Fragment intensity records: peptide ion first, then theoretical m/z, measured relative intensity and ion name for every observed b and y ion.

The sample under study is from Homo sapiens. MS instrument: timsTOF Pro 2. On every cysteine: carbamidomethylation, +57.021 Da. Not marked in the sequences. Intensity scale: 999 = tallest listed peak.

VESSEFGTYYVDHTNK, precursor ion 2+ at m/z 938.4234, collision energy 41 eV
261.156,999 [y2]
362.203,928 [y3]
499.262,874 [y4]
713.358,714 [y6]
614.289,535 [y5]
1197.553,428 [y10]
532.225,392 [b5]
876.421,357 [y7]
837.362,178 [b8]

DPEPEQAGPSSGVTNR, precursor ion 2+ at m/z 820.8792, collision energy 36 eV
342.130,999 [b3]
874.438,674 [y9]
767.321,650 [b7]
568.225,541 [b5]
696.284,530 [b6]
1073.533,457 [y11]
390.210,373 [y3]
489.278,289 [y4]
546.299,289 [y5]
945.475,241 [y10]
824.342,156 [b8]
633.331,144 [y6]
720.363,132 [y7]
817.416,132 [y8]
1202.576,120 [y12]

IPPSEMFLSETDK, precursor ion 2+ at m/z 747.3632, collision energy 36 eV
692.346,999 [y6]
655.312,910 [b6]
1283.582,755 [y11]
524.271,666 [b5]
579.262,644 [y5]
363.187,621 [y3]
839.415,533 [y7]
1232.587,488 [b11]
970.455,400 [y8]
802.380,244 [b7]
211.144,222 [b2]
492.230,222 [y4]

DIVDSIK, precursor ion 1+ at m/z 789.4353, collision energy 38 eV
462.256,999 [y4]
443.214,982 [b4]
530.246,949 [b5]
260.197,882 [y2]
347.229,433 [y3]
643.330,400 [b6]
674.408,400 [y6]
229.118,366 [b2]
328.187,166 [b3]

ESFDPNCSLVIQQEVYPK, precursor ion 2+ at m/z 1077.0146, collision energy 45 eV
407.229,999 [y3]
244.166,872 [y2]
364.150,793 [b3]
479.177,682 [b4]
1004.541,555 [y8]
635.340,396 [y5]
891.457,333 [y7]
1050.420,159 [b9]

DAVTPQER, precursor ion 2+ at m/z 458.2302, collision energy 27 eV
630.321,999 [y5]
529.273,762 [y4]
432.220,408 [y3]
729.389,249 [y6]
484.240,198 [b5]
304.162,156 [y2]
286.140,123 [b3]
387.187,72 [b4]
612.299,66 [b6]

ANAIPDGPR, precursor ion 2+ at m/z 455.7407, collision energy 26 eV
541.273,999 [y5]
329.193,121 [y3]
582.288,108 [b6]
370.208,88 [b4]
257.124,86 [b3]
725.394,86 [y7]
444.220,77 [y4]
654.357,73 [y6]
839.437,48 [y8]
272.172,44 [y2]

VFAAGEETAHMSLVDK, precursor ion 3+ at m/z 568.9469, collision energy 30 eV
729.848,999 [y14²⁺]
658.811,514 [y12²⁺]
694.330,510 [y13²⁺]
900.461,471 [y8]
318.181,316 [b3]
692.365,266 [y6]
474.292,230 [y4]
829.424,212 [y7]
501.258,208 [y9²⁺]
1001.508,201 [y9]
561.324,190 [y5]
361.208,183 [y3]
565.779,172 [y10²⁺]
803.383,158 [y15²⁺]
262.140,122 [y2]
630.300,115 [y11²⁺]
415.215,111 [y7²⁺]
722.350,101 [b14²⁺]
1130.551,97 [y10]
247.144,79 [b2]
575.282,36 [b6]
1316.615,36 [y12]

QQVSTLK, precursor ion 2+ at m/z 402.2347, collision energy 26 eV
448.277,999 [y4]
547.345,602 [y5]
675.404,304 [y6]
260.197,260 [y2]
657.357,230 [b6]
257.124,225 [b2]
361.245,157 [y3]
443.225,137 [b4]

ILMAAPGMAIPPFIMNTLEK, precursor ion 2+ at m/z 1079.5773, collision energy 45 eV
500.290,999 [b5]
969.526,500 [b10]
389.239,344 [y3]
856.442,294 [b9]
227.175,278 [b2]
490.287,261 [y4]
276.155,255 [y2]
358.216,244 [b3]
654.364,239 [b7]
1189.629,239 [y10]
785.405,194 [b8]
848.455,172 [y7]
597.343,155 [b6]
1373.750,128 [y12]
1658.865,122 [y15]
604.330,117 [y5]
735.371,111 [y6]
429.253,72 [b4]
1302.713,61 [y11]

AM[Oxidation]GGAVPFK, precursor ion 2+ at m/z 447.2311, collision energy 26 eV
391.234,999 [y3]
675.382,886 [y7]
294.181,367 [y2]
276.101,181 [b3]
404.160,177 [b5]
618.361,173 [y6]
219.080,153 [b2]
490.302,153 [y4]
333.123,141 [b4]
503.228,105 [b6]
561.340,93 [y5]
822.418,93 [y8]